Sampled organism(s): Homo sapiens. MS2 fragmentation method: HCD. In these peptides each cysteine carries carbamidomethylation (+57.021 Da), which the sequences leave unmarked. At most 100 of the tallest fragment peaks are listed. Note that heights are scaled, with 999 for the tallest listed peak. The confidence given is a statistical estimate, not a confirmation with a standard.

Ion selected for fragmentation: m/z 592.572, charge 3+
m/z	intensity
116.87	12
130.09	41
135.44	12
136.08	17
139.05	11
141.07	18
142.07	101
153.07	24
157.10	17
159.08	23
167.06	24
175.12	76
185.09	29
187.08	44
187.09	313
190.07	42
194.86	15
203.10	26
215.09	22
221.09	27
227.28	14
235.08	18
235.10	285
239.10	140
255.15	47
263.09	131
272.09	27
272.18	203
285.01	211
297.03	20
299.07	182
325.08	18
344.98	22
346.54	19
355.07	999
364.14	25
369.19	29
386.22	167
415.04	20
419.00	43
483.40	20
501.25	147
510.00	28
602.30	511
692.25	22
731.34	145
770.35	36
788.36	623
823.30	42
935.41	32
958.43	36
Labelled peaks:
y1: 175.12
y2: 272.18
y3: 386.22
y4: 501.25
y5: 602.30
y6: 731.34
y7: 788.36
y8: 935.41
b2: 263.09
b3: 364.14
y2-NH3: 255.15
y3-NH3: 369.19
y7-H2O: 770.35
y9-CH4SO: 958.43
a2: 235.10
internal GE-CO: 159.08
internal TT-H2O: 185.09
internal GE: 187.08
internal TT: 203.10
internal SM(+15.99): 235.08
Match: MMTTSSDSM(+15.99)GETDNPR (confident)
Mods: oxidation on M9 | Formula: C66H110N20O31S3 | Explained intensity: 51% | Cleavages seen: 10 of 15 | Protein: Proto-oncogene c-Rel (REL, Q04864) | Position in protein: 498-513